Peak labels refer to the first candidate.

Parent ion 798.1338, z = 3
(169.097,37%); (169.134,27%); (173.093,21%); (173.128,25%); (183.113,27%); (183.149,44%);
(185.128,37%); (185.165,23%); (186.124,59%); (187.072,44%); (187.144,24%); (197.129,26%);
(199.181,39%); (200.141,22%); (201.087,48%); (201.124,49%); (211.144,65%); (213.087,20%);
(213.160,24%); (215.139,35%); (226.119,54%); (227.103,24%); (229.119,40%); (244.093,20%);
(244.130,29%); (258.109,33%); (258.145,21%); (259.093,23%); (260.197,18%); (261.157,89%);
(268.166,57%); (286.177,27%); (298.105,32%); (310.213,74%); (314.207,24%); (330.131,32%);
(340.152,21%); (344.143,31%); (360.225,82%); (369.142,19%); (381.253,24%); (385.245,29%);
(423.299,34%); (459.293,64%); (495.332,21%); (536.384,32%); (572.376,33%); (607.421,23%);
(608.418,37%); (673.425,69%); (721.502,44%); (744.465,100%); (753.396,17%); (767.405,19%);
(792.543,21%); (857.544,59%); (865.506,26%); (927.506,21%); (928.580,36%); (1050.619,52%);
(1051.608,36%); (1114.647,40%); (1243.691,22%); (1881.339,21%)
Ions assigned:
mz,ion
744.47,y7
261.16,y2
360.23,y3
310.21,PLV internal
673.43,y6
459.29,y4
857.54,y8
186.12,b2
268.17,LAT-H2O internal
1050.62,b10
721.50,b7
1114.65,y11
608.42,b6
169.10,b2-NH3
928.58,y9
423.30,PLVI internal
572.38,y5
258.11,GEA internal
536.38,PLVII internal
330.13,AEE internal
385.25,ATLV internal
244.13,y2-NH3
286.18,LAT internal
314.21,TLV internal
607.42,PLVIIA internal
1243.69,y12
495.33,b5
792.54,b8
Shortlist:
* GKPLVIIAEEVEGEALATLVVNK (secure, 99%)
Mods: none
Elemental formula: C108H186N26O34
Calculated mass: 2391.3625 Da
Intensity explained: 54%
Bond coverage: 16 of 22
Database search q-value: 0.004
From protein: Chaperonin GroEL (groEL, A0A0K2G9S5)
Location: 243-265
Measured neutral mass: 2391.380 Da
Peptide ends: one end was not made by the enzyme

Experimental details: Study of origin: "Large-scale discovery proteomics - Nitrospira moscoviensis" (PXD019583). The sample originates from Nitrospira moscoviensis. Sample conditions: strain: M-1; genome: NZ_CP011801.1; material: cells; medium: NOB mineral salts medium with nitrite; setting: membrane bioreactor, steady state; extract: membrane protein fraction (DDM solubilised). Protein digestion was performed with trypsin. Mass spectrometer: Q Exactive.